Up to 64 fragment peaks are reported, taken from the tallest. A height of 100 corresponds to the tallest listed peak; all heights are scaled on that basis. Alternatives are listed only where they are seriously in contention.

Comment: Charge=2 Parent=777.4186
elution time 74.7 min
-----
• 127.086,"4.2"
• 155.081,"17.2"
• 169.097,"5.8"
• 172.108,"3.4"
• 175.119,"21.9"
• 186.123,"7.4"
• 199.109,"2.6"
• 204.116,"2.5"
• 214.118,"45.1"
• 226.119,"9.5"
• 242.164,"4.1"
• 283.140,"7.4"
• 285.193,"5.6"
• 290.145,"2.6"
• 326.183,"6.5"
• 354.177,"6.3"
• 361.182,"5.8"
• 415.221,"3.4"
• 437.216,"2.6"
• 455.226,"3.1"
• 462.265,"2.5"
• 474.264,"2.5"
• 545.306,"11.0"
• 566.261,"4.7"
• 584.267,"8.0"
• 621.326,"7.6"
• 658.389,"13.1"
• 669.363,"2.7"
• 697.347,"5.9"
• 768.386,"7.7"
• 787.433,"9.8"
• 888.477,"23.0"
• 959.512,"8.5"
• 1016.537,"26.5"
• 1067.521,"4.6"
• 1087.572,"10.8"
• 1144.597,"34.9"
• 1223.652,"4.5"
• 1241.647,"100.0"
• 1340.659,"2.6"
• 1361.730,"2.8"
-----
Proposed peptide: GGVVPGAGATEIAIADR (0.99)
Mods: none
Monoisotopic mass: 1552.8209 Da
Error: +1.1 ppm
Cleavages seen: 14 of 16
Source protein: Thermosome subunit 3 (cct3, Q9HHA2)
Protein positions: 403-419
Organism: Haloferax volcanii
Order not shown by the fragments: G1-V3
Ion assignments:
1241.647  y13
214.118  b3
1144.597  y12
1016.537  y10
888.477  y8
175.119  y1
155.081  internal PG
658.389  y6
545.306  y5
1087.572  y11
787.433  y7
226.119  internal PGA
959.512  y9
621.326  y13(2+)
186.123  a3
283.140  internal PGAG
354.177  internal PGAGA
361.182  y3
1223.652  y13-H2O
127.086  internal PG-CO
415.221  internal ATEI
455.226  internal PGAGAT
290.145  y2
474.264  y4

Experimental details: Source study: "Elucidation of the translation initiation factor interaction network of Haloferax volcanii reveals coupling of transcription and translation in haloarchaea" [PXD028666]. The sample analysed here came from Haloferax volcanii. Experimental condition: material: cytoplasmic extract, nickel affinity eluate; extract: His6-tag co-affinity isolation, tryptic digest. Protein digestion was performed with trypsin. Instrument used: LTQ Orbitrap Velos. Fragmentation used: HCD.